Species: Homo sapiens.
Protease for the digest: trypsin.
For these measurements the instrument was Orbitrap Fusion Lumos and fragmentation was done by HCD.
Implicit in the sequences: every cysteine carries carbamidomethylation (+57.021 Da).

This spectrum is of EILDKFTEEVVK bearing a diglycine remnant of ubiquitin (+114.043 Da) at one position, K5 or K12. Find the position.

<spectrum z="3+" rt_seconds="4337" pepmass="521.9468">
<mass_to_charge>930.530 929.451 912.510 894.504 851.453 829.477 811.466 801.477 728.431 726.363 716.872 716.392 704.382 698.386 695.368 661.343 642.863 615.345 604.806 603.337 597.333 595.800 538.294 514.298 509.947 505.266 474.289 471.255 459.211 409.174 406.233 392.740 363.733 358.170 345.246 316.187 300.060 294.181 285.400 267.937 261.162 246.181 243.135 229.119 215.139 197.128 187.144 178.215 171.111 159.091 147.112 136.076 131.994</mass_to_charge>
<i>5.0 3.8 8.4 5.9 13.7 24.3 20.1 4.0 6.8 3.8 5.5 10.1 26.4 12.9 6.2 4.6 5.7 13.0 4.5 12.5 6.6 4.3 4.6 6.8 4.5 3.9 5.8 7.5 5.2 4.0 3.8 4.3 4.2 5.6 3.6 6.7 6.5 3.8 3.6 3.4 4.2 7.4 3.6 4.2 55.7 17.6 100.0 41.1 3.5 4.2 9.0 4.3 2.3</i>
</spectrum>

The site of modification is K5; the peptide is EILDK[+114.0429]FTEEVVK. Ion(s) y5 at 603.337, y6 at 704.382 and y7 at 851.453: match for K5, no match for K12.

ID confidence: 0.99
Marked peaks: 147.112: y1 +K | 246.181: y2 +V | 345.246: y3 +V | 474.289: y4 +E | 603.337: y5 +E | 704.382: y6 +T | 851.453: y7 +F | 604.806: y9++ +DK[+114.0429] | 661.343: y10++ +L | 243.135: b2 +EI | 538.294: y8-H2O++ | 595.800: y9-H2O++ | 695.368: b5-H2O | 215.139: a2 | 459.211: internal-TEEV | 471.255: internal-LDK[+114.0429]